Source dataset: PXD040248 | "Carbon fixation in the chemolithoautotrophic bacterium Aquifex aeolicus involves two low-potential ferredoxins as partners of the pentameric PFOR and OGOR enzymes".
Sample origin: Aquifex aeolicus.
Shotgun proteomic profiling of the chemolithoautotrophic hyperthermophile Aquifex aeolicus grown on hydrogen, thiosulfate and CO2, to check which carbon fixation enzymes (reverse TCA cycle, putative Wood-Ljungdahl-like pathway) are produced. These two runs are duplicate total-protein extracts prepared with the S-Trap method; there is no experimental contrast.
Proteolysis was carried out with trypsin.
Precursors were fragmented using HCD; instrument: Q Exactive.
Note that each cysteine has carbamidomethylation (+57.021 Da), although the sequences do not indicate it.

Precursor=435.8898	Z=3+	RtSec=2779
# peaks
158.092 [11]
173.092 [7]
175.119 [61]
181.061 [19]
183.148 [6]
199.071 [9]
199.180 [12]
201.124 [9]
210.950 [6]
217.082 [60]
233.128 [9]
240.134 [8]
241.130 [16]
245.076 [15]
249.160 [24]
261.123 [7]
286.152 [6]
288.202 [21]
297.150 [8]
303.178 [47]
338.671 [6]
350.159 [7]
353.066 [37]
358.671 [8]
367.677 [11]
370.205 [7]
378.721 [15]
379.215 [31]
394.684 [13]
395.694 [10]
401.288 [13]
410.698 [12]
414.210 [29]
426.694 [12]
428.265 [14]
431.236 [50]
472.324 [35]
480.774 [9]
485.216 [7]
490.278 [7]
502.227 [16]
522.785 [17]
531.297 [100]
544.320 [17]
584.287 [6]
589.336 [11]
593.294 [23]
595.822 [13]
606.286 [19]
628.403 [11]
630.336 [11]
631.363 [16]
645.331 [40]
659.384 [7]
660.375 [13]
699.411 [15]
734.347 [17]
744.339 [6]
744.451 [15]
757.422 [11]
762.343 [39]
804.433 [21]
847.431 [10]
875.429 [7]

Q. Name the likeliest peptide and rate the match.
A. {"DETRPYLQGAR": 0.99}

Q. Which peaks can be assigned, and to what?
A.
y1 175.12
y3 303.18
y4 431.24
y5 544.32
y7 804.43
y8(2+) 480.77
y9(2+) 531.30
y10(2+) 595.82
b2 245.08
b4 502.23
b6 762.34
b7 875.43
y1-NH3 158.09
y3-NH3 286.15
y4-NH3 414.21
y9-NH3(2+) 522.79
b6-H2O 744.34
a2 217.08
a6 734.35
a7 847.43
PY-CO internal 233.13
PY internal 261.12

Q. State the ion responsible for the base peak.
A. Peak at m/z 531.297, assigned y9(2+): the last 9 residues (TRPYLQGAR), charge 2+.

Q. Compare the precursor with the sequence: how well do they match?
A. Calculated m/z: 435.8897; error: +0.2 ppm.